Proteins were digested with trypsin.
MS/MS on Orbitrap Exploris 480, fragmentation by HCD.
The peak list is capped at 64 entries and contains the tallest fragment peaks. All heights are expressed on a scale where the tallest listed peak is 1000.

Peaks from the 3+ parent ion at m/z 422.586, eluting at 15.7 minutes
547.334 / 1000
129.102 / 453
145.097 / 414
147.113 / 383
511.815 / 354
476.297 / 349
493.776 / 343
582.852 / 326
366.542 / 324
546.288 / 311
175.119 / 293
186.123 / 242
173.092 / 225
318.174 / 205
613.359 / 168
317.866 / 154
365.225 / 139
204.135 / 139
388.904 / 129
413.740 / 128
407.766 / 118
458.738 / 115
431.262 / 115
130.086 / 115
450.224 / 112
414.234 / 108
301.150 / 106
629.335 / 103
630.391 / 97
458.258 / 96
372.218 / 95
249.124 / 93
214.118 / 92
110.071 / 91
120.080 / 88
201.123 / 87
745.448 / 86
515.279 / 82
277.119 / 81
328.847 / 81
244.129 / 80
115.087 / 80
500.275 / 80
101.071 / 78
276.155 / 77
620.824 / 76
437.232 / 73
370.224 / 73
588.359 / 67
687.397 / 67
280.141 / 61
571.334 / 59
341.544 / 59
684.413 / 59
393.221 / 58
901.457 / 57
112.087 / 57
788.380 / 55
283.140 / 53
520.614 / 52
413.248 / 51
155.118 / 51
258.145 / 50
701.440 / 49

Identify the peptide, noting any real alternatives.
TAAAHLLGISRR
Match probability: 0.99
Not ruled out: none close

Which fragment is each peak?
y10^2 547.33 | a2 145.10 | y9^2 511.82 | y8^2 476.30 | y11^2 582.85 | y1 175.12 | b2 173.09 | y10^3 365.23 | y11^3 388.90 | y7^2 407.77 | int. AAA 214.12 | imm. H 110.07 | b3 244.13 | y5 588.36 | int. AAH 280.14 | y5-NH3 571.33 | y9^3 341.54 | y6-NH3 684.41 | imm. R-NH3 112.09 | int. GIS 258.15 | y6 701.44